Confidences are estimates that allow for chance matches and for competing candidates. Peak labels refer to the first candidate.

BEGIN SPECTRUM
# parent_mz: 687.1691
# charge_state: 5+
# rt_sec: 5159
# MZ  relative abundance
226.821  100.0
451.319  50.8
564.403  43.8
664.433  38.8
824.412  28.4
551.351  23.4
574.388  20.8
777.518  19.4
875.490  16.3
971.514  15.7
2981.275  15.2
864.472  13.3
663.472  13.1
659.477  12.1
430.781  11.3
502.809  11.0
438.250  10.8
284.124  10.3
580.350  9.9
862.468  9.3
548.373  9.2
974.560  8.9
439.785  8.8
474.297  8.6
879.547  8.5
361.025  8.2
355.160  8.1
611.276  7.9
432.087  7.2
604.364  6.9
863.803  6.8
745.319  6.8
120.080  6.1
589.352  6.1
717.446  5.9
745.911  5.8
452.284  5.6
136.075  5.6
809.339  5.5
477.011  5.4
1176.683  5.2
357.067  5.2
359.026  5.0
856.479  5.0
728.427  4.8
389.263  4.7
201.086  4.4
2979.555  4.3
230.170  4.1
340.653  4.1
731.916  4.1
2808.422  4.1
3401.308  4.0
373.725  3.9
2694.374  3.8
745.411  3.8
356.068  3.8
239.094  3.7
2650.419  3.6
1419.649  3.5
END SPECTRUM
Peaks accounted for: 451.319: y1; 564.403: y2; 663.472: y3; 879.547: y5; 745.411: y11²⁺; 452.284: b1; 551.351: b2; 664.433: b3; 777.518: b4; 1176.683: b9-H2O; 284.124: int. DAP; 355.160: int. DAPA; 611.276: int. PADAQQ; 120.080: imm. F; 136.075: imm. Y; 745.911: y11²⁺ M+1
Match: [TMTpro]-FVLLTSGATVADYNDAPADAQQSEVLK[TMTpro]
How sure: very likely
Could also be: n/a
Modifications: a TMTpro tag on the N-terminus and a TMTpro tag on K27; Theoretical neutral mass: 3430.8117 Da; Share of listed intensity explained: 37%; Cleavages seen: 9 of 26; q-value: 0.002; Observed mass: 3430.809 Da; Stretches of unproven order: T5-A16, P17-Q22, S23-E24

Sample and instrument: Proteins were proteolysed with trypsin. Analysis was carried out on Orbitrap Fusion Lumos.